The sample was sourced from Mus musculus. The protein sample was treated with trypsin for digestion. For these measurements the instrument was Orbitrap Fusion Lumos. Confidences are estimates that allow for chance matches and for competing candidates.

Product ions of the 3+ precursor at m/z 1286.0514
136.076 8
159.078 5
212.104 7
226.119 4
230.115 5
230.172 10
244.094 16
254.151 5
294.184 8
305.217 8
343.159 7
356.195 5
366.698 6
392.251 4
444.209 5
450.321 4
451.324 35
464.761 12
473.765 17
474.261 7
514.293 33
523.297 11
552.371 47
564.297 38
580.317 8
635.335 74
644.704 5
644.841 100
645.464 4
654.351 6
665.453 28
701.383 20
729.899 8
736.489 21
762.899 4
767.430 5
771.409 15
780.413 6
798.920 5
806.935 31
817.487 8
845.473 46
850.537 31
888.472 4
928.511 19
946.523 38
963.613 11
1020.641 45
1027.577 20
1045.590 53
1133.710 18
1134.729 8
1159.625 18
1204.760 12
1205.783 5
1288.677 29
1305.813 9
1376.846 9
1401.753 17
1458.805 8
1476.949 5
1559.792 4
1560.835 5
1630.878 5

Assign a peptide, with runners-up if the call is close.
1. (+304.21)-SGDAPLTVNELGTAYVSATTGAVATALGLNALTK(+304.21) (near certain, 99%)

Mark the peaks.
  136.076 imm Y
  159.078 int GT
  212.104 int GTA-H2O
  230.115 int GTA
  244.094 int NE
  305.217 whole tag
  356.195 int GLNA
  392.251 b1
  444.209 int TVNE
  451.324 y1
  552.371 y2
  564.297 b3
  635.335 b4
  654.351 int PLTVNE
  665.453 y3
  736.489 y4
  845.473 b6
  850.537 y5
  928.511 b7-H2O
  946.523 b7
  963.613 y6
  1020.641 y7
  1027.577 b8-H2O
  1045.590 b8
  1133.710 y8
  1159.625 b9
  1204.760 y9
  1288.677 b10
  1305.813 y10
  1376.846 y11
  1401.753 b11
  1630.878 b14

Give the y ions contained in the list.
y1, y2, y3, y4, y5, y6, y7, y8, y9, y10 and y11.

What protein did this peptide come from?
Sideroflexin-1 (Sfxn1, Q99JR1), residues 137 to 170.

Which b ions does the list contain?
b1, b3, b4, b6, b7, b8, b9, b10, b11 and b14.